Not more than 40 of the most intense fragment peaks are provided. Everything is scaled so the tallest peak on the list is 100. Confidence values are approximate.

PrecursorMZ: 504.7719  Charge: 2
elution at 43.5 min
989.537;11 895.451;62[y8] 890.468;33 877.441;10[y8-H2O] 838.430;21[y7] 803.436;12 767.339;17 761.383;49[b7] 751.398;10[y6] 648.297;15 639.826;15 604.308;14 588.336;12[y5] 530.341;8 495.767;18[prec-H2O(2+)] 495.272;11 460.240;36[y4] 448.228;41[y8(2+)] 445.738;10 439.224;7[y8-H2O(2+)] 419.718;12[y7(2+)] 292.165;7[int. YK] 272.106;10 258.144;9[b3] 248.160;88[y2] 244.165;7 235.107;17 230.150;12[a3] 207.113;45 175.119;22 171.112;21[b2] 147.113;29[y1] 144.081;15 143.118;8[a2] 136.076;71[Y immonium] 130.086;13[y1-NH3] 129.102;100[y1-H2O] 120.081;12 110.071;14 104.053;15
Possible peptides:
* IGSYKPDTK (confidence 99%)
Elemental formula: C45H73N11O15
Theoretical neutral mass: 1007.5288 Da
Precursor mass error: +0.5 ppm
Explained intensity: 68%
Bonds covered: 7 of 8
Observed mass: 1007.529 Da
Termini: one end was not made by the enzyme

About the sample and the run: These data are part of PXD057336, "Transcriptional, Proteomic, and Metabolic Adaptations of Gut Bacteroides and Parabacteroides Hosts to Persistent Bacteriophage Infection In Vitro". Proteins were digested with trypsin. The mass spectrometer used was Orbitrap Exploris 480, with HCD as the fragmentation method.